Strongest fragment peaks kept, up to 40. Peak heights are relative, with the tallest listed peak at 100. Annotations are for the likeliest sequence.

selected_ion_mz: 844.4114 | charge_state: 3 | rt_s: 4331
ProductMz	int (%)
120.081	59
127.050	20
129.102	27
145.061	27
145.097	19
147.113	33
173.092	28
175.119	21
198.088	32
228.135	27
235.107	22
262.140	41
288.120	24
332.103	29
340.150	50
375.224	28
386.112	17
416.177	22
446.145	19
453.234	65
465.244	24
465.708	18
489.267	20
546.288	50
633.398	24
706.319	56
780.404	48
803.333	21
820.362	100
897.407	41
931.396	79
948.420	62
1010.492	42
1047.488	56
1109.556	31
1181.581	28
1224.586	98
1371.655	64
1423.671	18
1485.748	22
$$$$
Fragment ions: 147.113 is y1 +K, 262.140 is y2 +D, 375.224 is y3 +L, 489.267 is y4 +N, 546.288 is y5 +G, 706.319 is y6 +C(+57.02), 820.362 is y7 +N, 948.420 is y8 +Q, 1047.488 is y9 +V, 145.061 is b1 +(+43.01)-T, 897.407 is b8, 1010.492 is b9 +L, 1109.556 is b10 +V, 1224.586 is b11 +D, 1371.655 is b12 +F, 129.102 is y1-H2O, 803.333 is y7-NH3, 931.396 is y8-NH3, 465.708 is y8-H2O^2, 198.088 is b2-H2O, 228.135 is int VQ, 332.103 is int NC(+57.02)G, 416.177 is int ADQT, 446.145 is int NC(+57.02)GN, 465.244 is int HLVD, 120.081 is immonium F
Peptide: (+43.01)-TADQTSLHLVDFLVQNC(+57.02)GNLDK
Posterior probability: 99%
Mods: carbamylation on the N-terminus and carbamidomethylation on C17
Precursor error: +0.1 ppm
Intensity explained: 73%
Taxon: Homo sapiens
Residues whose order the peaks leave open: A2-H8

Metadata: The sample analysed here came from Homo sapiens. Conditions of this sample: clinical group: histologically normal; time: adult; material: CD4+ T cells; extract: basic reversed-phase peptide fractionation; method: basic reversed-phase fractionation, LTQ Orbitrap Elite; fraction: 14. Peptides were generated by digestion with trypsin. MS2 fragmentation method: HCD.